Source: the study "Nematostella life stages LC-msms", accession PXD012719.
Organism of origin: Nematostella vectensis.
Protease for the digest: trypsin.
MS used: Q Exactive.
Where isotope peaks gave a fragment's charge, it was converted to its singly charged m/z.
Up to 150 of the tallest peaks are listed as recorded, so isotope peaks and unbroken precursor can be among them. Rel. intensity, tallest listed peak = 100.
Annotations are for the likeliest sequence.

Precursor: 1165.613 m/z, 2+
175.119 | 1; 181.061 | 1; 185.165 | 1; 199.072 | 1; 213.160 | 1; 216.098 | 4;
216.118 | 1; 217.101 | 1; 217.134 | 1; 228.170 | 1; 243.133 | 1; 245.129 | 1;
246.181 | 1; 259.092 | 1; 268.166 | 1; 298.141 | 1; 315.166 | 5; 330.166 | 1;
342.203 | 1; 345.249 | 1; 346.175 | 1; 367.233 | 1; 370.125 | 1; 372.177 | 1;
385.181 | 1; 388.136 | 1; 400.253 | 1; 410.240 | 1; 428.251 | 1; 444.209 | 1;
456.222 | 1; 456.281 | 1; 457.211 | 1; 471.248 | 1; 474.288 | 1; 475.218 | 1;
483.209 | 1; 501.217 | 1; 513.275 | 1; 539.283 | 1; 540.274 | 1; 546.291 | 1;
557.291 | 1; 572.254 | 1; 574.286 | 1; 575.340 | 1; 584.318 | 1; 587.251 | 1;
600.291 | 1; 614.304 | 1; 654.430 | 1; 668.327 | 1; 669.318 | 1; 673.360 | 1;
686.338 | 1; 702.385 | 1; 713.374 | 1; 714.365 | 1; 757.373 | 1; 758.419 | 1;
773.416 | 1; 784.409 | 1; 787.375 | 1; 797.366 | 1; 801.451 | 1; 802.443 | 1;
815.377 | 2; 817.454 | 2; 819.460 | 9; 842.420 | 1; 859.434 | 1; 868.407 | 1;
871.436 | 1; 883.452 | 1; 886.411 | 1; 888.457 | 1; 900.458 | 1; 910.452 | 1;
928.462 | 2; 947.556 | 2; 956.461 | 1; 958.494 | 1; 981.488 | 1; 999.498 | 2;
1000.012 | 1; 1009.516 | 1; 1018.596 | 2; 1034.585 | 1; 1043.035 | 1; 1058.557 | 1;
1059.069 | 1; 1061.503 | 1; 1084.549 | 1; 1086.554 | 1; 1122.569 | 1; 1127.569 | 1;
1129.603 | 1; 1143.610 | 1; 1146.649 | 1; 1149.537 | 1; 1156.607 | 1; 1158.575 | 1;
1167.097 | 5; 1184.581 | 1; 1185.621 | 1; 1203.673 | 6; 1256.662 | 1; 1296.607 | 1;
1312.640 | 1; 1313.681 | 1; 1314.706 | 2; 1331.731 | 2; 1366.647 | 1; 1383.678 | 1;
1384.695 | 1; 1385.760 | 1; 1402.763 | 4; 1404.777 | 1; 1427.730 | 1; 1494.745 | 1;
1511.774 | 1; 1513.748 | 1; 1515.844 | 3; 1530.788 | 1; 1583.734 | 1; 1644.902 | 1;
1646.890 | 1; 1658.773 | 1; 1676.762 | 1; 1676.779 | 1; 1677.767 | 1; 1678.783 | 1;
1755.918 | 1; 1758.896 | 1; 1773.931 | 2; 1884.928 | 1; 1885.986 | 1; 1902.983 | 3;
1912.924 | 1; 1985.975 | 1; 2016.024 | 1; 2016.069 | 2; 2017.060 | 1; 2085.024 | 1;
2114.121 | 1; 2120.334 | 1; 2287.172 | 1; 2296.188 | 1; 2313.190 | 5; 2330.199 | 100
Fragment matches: 246.181 y2; 345.249 y3; 474.288 y4; 575.340 y5; 819.460 y7; 947.556 y8; 1018.596 y9; 1146.649 y10; 1203.673 y11; 1331.731 y12; 1402.763 y13; 1515.844 y14; 1644.902 y15; 1773.931 y16; 1902.983 y17; 2016.069 y18; 216.098 b2; 315.166 b3; 428.251 b4; 557.291 b5; 686.338 b6; 815.377 b7; 928.462 b8; 999.498 b9; 1184.581 b11; 1312.640 b12; 1383.678 b13; 1511.774 b14; 1985.975 b18; 1043.035 b19++; 228.170 y2-H2O; 456.281 y4-H2O; 801.451 y7-H2O; 1314.706 y12-NH3; 199.072 b2-NH3; 298.141 b3-NH3; 410.240 b4-H2O; 539.283 b5-H2O; 668.327 b6-H2O; 797.366 b7-H2O; 910.452 b8-H2O; 981.488 b9-H2O; 1366.647 b13-NH3; 1494.745 b14-NH3; 400.253 a4; 1156.607 precursor-H2O++; 330.166 TEV internal; 342.203 VIE internal; 346.175 PFT internal; 370.125 EEE-H2O internal; 372.177 IEE internal; 385.181 AQGQ internal; 388.136 EEE internal; 471.248 VIEE internal; 475.218 PFTE internal; 501.217 IEEE internal; 574.286 PFTEV internal; 217.101 b2 M+1; 2017.060 y18 M+1
ID: SQVIEEELAQGQAKPFTEVVK
How sure: 0.99
Alternative assignments: none
Modifications: none
Elemental formula: C103H168N26O35
Cleavages seen: 17 of 20
Taxon: Nematostella vectensis